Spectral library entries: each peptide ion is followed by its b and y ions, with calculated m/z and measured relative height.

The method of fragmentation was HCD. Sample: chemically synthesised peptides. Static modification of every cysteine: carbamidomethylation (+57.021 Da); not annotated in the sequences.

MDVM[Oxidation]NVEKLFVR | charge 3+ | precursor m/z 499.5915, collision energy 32
175.119(30) y(1)
247.075(34) b(2)
274.187(13) y(2)
331.721(5) y(5)(2+)
346.143(5) b(3)
396.242(4) y(6)(2+)
421.256(42) y(3)
445.777(5) y(7)(2+)
493.179(3) b(4)
502.798(19) y(8)(2+)
534.340(43) y(4)
576.316(53) y(9)(2+)
625.850(56) y(10)(2+)
662.435(32) y(5)
683.363(100) y(11)(2+)
706.290(2) b(6)
791.477(56) y(6)
890.546(17) y(7)
1004.589(26) y(8)
1151.624(4) y(9)

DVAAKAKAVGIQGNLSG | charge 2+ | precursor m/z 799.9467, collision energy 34
163.071(11) y(2)
215.103(87) b(2)
276.155(9) y(3)
286.140(100) b(3)
357.177(40) b(4)
390.198(2) y(4)
447.220(2) y(5)
485.272(10) b(5)
512.811(1) b(11)(2+)
556.309(32) b(6)
575.278(8) y(6)
576.840(8) b(12)(2+)
605.351(6) b(13)(2+)
657.380(1) y(14)(2+)
662.373(31) b(14)(2+)
684.404(10) b(7)
688.362(2) y(7)
692.899(2) y(15)(2+)
718.915(11) b(15)(2+)
745.384(3) y(8)
755.441(14) b(8)
762.431(3) b(16)(2+)
844.452(2) y(9)
854.509(18) b(9)
911.531(8) b(10)
1024.615(17) b(11)
1043.584(3) y(11)
1114.621(7) y(12)
1152.674(7) b(12)
1209.695(3) b(13)
1242.716(4) y(13)
1313.754(1) y(14)
1323.738(3) b(14)

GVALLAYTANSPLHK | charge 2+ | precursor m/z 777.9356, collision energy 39
147.113(51) y(1)
157.097(49) b(2)
228.134(100) b(3)
284.172(35) y(2)
341.218(25) b(4)
494.309(30) y(4)
695.383(11) y(6)
766.421(14) y(7)
867.468(13) y(8)
1030.532(17) y(9)
1101.569(18) y(10)
1214.653(14) y(11)

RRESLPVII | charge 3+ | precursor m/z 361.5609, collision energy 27
132.102(27) y(1)
221.630(2) b(3)(2+)
245.186(4) y(2)
265.146(3) b(4)(2+)
313.210(1) b(2)
321.688(27) b(5)(2+)
370.214(60) b(6)(2+)
419.748(100) b(7)(2+)
476.290(14) b(8)(2+)
642.368(3) b(5)
739.421(2) b(6)
838.489(12) b(7)

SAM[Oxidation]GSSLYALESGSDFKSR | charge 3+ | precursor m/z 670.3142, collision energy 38
159.076(20) b(2)
175.119(18) y(1)
262.151(13) y(2)
269.161(3) y(4)(2+)
306.112(7) b(3)
326.674(2) y(5)(2+)
370.190(5) y(6)(2+)
390.246(12) y(3)
398.701(5) y(7)(2+)
442.217(10) y(8)(2+)
506.738(3) y(9)(2+)
537.314(56) y(4)
563.280(9) y(10)(2+)
598.799(8) y(11)(2+)
650.281(3) b(7)
652.341(11) y(5)
680.331(6) y(12)(2+)
739.373(13) y(6)
796.395(43) y(7)
883.427(100) y(8)
1012.469(68) y(9)
1125.553(46) y(10)
1196.591(40) y(11)
1359.654(18) y(12)

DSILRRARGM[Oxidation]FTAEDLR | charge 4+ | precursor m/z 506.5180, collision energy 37
175.119(23) y(1)
203.066(2) b(2)
288.203(100) y(2)
316.150(1) b(3)
323.530(1) b(8)(3+)
342.537(1) b(9)(3+)
371.222(2) b(6)(2+)
391.549(1) b(10)(3+)
403.230(9) y(3)
428.212(1) y(11)(3+)
474.254(2) b(12)(3+)
484.791(1) b(8)(2+)
497.933(1) b(13)(3+)
513.302(1) b(9)(2+)
532.273(11) y(4)
532.279(11) y(13)(3+)
540.947(6) b(14)(3+)
579.290(18) b(15)(3+)
603.310(15) y(5)
704.357(3) y(6)
741.437(1) b(6)
851.426(1) y(7)

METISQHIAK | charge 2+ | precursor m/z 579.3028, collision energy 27
147.113(15) y(1)
218.150(18) y(2)
261.090(67) b(2)
331.234(5) y(3)
362.138(35) b(3)
449.261(44) y(8)(2+)
468.293(13) y(4)
475.222(5) b(4)
513.783(16) y(9)(2+)
596.352(7) y(5)
683.383(78) y(6)
796.468(33) y(7)
827.372(6) b(7)
897.515(100) y(8)
940.456(14) b(8)
1011.493(10) b(9)
1026.558(19) y(9)

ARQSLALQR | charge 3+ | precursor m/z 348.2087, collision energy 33
175.119(49) y(1)
178.606(1) b(3)(2+)
208.634(2) y(3)(2+)
222.122(3) b(4)(2+)
228.146(23) b(2)
303.178(51) y(2)
356.204(22) b(3)
416.262(75) y(3)
443.236(80) b(4)
487.299(100) y(4)
556.320(24) b(5)
600.383(7) y(5)
627.357(13) b(6)

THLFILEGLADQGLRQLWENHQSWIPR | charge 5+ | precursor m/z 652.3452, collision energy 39
175.119(23) y(1)
239.114(65) b(2)
272.172(57) y(2)
352.198(100) b(3)
363.221(3) b(6)(2+)
385.256(13) y(3)
427.742(4) b(7)(2+)
456.253(2) b(8)(2+)
462.246(25) y(7)(2+)
499.266(93) b(4)
519.267(9) y(8)(2+)
571.335(21) y(4)
583.789(5) y(9)(2+)
612.350(89) b(5)
640.671(4) y(15)(3+)
658.367(74) y(5)
676.828(6) y(10)(2+)
683.357(14) y(16)(3+)
721.700(13) y(17)(3+)
725.434(25) b(6)
733.370(6) y(11)(2+)
745.379(26) y(18)(3+)
783.073(3) y(19)(3+)
786.426(53) y(6)
797.400(7) y(12)(2+)
802.081(11) y(20)(3+)
845.095(4) y(21)(3+)
854.477(6) b(7)
867.450(3) b(22)(3+)
875.450(4) y(13)(2+)
911.499(16) b(8)
923.485(16) y(7)
960.503(9) y(15)(2+)
1024.532(11) y(16)(2+)
1037.528(12) y(8)
1082.046(5) y(17)(2+)
1117.564(7) y(18)(2+)
1166.570(10) y(9)
1352.649(4) y(10)

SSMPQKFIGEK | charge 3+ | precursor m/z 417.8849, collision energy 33
147.113(93) y(1)
175.071(23) b(2)
333.177(43) y(3)
446.261(28) y(4)
473.771(100) y(8)(2+)
539.292(6) y(9)(2+)
593.329(37) y(5)
721.424(48) y(6)
849.483(29) y(7)
946.536(31) y(8)

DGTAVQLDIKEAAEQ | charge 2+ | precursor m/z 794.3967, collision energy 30
147.076(100) y(1)
173.056(4) b(2)
274.103(37) b(3)
276.119(21) y(2)
345.140(93) b(4)
347.156(11) y(3)
418.193(5) y(4)
444.209(62) b(5)
547.236(9) y(5)
572.267(30) b(6)
585.804(4) b(11)(2+)
621.322(3) b(12)(2+)
622.330(3) y(11)(2+)
675.331(53) y(6)
685.352(22) b(7)
788.415(40) y(7)
800.378(20) b(8)
903.442(66) y(8)
913.463(14) b(9)
1016.526(60) y(9)
1041.557(4) b(10)
1144.584(64) y(10)
1170.600(11) b(11)
1241.637(14) b(12)
1243.653(33) y(11)
1312.674(14) b(13)
1314.690(6) y(12)
1441.717(8) b(14)